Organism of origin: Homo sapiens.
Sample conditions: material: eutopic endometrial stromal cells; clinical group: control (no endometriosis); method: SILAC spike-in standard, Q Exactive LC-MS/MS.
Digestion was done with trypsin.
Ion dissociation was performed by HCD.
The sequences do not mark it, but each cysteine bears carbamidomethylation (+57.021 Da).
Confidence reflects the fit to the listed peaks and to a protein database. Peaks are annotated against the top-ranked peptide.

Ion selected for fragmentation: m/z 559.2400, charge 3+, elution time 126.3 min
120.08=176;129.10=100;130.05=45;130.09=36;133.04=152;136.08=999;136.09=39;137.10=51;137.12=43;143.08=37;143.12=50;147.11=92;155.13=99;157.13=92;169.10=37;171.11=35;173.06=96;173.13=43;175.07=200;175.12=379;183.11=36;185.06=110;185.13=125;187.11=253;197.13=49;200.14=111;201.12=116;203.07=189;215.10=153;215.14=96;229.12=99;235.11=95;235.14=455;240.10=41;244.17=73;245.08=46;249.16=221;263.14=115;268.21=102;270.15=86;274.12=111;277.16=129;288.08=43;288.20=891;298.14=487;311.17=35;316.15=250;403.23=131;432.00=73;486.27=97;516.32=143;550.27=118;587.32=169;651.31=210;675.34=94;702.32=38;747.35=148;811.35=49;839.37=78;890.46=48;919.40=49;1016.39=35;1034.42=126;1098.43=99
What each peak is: y1 = 175.12, y2 = 288.20, y3 = 403.23, y4 = 550.27, y5 = 651.31, y6 = 811.35, y9 = 1098.43, b2 = 203.07, b3 = 316.15, y4-CH4SO = 486.27, y8-CH4SO = 919.40, y9-CH4SO = 1034.42, b2-H2O = 185.06, b3-H2O = 298.14, a2 = 175.07, int(DG) = 173.06, int(SL-CO) = 173.13, int(SL-H2O) = 183.11, int(VD-CO) = 187.11, int(SL) = 201.12, int(VD) = 215.10, int(DI) = 229.12, int(YV-CO) = 235.14, int(LY-CO) = 249.16, int(YV) = 263.14, int(LY) = 277.16, int(DGD) = 288.08, imm. C(cam) = 133.04, imm. Y = 136.08
Rank 1: DSLYVDGDCTM[+15.9949]DIR
Reliability: 90%
Other possibilities: nothing close
Molecular formula: C67H106N18O28S2
Monoisotopic mass: 1674.6865 Da
Explained intensity: 70%
Protein: Profilin-2 (PFN2, P35080)
Protein's organism: Homo sapiens
Neutral mass: 1674.698 Da
Order not fixed by the main ion series: D1-S2, Y4-V5, D6-D8